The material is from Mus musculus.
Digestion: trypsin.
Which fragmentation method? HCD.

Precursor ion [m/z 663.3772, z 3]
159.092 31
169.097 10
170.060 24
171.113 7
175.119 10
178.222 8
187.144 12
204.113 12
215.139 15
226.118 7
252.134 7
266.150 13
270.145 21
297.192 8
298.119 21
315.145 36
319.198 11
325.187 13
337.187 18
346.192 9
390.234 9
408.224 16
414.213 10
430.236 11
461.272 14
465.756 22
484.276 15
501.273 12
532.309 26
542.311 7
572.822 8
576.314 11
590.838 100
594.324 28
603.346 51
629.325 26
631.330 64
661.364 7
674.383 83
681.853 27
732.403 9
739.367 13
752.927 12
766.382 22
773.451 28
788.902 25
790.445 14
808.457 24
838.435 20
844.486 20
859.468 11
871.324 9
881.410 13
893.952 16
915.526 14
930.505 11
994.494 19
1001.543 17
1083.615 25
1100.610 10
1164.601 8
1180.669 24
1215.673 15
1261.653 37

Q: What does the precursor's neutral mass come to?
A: Using (m/z − 1.00728) × 3, the mass is 1987.110 Da.

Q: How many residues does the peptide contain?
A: 23 amino acid residues.

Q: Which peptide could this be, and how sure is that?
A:
* LTPATPGGLPPAAAVAAAAATAK [high]

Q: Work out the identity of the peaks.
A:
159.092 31 ?
169.097 10 int. PA
170.060 24 ?
171.113 7 int. GL
175.119 10 ?
178.222 8 ?
187.144 12 a2
204.113 12 ?
215.139 15 b2
226.118 7 ?
252.134 7 int. TPA-H2O
266.150 13 int. PPA
270.145 21 int. TPA
297.192 8 ?
298.119 21 ?
315.145 36 ?
319.198 11 y3
325.187 13 int. PGGL
337.187 18 int. PPAA
346.192 9 ?
390.234 9 y4
408.224 16 int. PPAAA
414.213 10 ?
430.236 11 ?
461.272 14 y5
465.756 22 ?
484.276 15 b5
501.273 12 ?
532.309 26 y6
542.311 7 y13++
572.822 8 ?
576.314 11 ?
590.838 100 y14++
594.324 28 ?
603.346 51 y7
629.325 26 ?
631.330 64 ?
661.364 7 ?
674.383 83 y8
681.853 27 ?
732.403 9 ?
739.367 13 ?
752.927 12 y18++
766.382 22 ?
773.451 28 y9
788.902 25 ?
790.445 14 b9-H2O
808.457 24 b9
838.435 20 ?
844.486 20 y10
859.468 11 ?
871.324 9 ?
881.410 13 ?
893.952 16 ?
915.526 14 y11
930.505 11 ?
994.494 19 ?
1001.543 17 ?
1083.615 25 y13
1100.610 10 ?
1164.601 8 ?
1180.669 24 y14
1215.673 15 b14
1261.653 37 ?

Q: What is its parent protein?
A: Poly(U)-binding-splicing factor PUF60 (Puf60, Q3UEB3), residues 315 to 337.

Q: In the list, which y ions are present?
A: y3, y4, y5, y6, y7, y8, y9, y10, y11, y13, y14 and y18.

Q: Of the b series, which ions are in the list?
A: b2, b5, b9 and b14.

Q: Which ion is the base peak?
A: At m/z 590.838 the ion is y14++, which denotes the last 14 residues (PPAAAVAAAAATAK), charge 2+.